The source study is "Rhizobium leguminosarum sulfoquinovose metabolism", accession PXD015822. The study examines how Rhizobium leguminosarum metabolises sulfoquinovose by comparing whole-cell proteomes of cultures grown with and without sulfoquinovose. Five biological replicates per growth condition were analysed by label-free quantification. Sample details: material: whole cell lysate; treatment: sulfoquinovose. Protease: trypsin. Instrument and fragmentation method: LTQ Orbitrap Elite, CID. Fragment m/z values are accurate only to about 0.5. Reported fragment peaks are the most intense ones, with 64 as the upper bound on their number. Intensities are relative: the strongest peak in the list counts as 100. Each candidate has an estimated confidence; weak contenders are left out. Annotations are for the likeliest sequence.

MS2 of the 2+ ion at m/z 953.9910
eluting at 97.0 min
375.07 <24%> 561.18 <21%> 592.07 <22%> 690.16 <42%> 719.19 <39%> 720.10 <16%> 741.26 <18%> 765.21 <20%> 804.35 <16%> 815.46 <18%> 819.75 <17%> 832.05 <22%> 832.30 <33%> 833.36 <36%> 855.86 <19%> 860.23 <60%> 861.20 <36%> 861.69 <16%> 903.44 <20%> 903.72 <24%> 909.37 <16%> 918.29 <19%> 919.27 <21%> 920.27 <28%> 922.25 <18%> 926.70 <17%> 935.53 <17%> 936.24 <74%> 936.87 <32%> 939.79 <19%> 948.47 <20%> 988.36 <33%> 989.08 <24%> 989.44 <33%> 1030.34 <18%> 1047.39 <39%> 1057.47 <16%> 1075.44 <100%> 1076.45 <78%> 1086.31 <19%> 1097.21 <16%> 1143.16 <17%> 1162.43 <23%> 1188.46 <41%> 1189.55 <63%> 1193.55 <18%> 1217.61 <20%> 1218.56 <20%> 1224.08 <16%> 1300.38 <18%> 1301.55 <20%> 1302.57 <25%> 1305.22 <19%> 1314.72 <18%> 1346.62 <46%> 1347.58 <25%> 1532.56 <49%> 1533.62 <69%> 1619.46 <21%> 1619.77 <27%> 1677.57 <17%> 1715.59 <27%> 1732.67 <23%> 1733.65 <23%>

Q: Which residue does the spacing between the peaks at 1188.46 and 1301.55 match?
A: Difference 113.09, in line with leucine or isoleucine (L/I) (residue mass 113.08).

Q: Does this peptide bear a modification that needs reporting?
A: None to report.

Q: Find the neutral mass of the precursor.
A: The calculation (m/z − 1.00728) × 2 returns 1905.967 Da.

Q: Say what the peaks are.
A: 375.07 -> y3 +SLR | 561.18 -> y5 +DA | 690.16 -> y6 +E | 860.23 -> y8 +GL | 988.36 -> y9 +Q | 1075.44 -> y10 +S | 1188.46 -> y11 +I | 1301.55 -> y12 +L | 918.29 -> y16^2 | 719.19 -> b6 | 832.30 -> b7 +I | 919.27 -> b8 +S | 1047.39 -> b9 +Q | 1217.61 -> b11 +GL | 1346.62 -> b12 +E | 1532.56 -> b14 +DA | 1619.77 -> b15 +S | 1732.67 -> b16 +L | 1057.47 -> y10-H2O | 909.37 -> y16-H2O^2 | 1030.34 -> b9-NH3 | 1086.31 -> b10-H2O | 804.35 -> a7 | 720.10 -> b6 isotope | 861.20 -> y8 isotope | 1076.45 -> y10 isotope | 1347.58 -> b12 isotope | 1733.65 -> b16 isotope

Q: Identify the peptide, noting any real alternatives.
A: {"ALEEYLISQGLEDASLR": "confident, 99%"}

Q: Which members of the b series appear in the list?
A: b6, b7, b8, b9, b11, b12, b14, b15 and b16.